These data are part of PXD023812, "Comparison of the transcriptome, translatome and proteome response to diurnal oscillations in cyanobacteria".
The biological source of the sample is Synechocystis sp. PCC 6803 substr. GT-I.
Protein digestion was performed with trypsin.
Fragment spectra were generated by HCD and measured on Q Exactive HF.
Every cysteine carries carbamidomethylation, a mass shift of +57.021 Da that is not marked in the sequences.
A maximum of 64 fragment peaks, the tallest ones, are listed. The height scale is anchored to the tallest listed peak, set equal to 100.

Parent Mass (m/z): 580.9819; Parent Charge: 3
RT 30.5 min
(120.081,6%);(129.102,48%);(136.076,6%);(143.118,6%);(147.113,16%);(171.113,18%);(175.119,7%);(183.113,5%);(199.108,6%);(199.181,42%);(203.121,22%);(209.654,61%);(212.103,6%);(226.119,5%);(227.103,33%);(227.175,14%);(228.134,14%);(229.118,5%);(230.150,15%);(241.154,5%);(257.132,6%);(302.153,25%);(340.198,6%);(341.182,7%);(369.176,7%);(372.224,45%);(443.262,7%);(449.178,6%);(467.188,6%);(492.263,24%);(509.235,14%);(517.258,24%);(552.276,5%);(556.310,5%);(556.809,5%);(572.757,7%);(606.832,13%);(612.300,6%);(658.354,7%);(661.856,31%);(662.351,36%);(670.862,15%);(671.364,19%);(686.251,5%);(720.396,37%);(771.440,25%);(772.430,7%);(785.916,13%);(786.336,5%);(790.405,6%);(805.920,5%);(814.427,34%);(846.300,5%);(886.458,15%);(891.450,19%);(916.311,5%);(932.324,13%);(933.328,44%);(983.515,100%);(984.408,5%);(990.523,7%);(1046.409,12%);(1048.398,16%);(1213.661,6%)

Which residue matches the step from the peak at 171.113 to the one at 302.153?
Gap of 131.040 observed, consistent with residue mass 131.040 for methionine (M).

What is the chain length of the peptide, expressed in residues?
16 amino acid residues.

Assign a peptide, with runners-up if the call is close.
LGMVQTKPN[+0.9840]LSQAPQK (high, 98%)

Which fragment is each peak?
{"129.102": "y1-H2O", "143.118": "a2", "147.113": "y1", "171.113": "b2", "226.119": "internal PQ", "228.134": "internal VQ", "229.118": "internal N[+0.9840]L", "230.150": "internal TK", "302.153": "b3", "341.182": "internal KPN[+0.9840]", "372.224": "y3", "443.262": "y4", "492.263": "y9++", "556.310": "y10++", "556.809": "y10++ 13C", "606.832": "y11++", "612.300": "internal PN[+0.9840]LSQA", "658.354": "y6", "661.856": "y12-H2O++", "662.351": "y12-NH3++", "670.862": "y12++", "671.364": "y12++ 13C", "720.396": "y13++", "771.440": "y7", "785.916": "y14++", "805.920": "y15-NH3++", "814.427": "y15++", "886.458": "y8", "983.515": "y9"}

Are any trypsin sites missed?
Zero missed sites.

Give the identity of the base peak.
At m/z 983.515: y9, corresponding to the last 9 residues (PNLSQAPQK), charge 1+.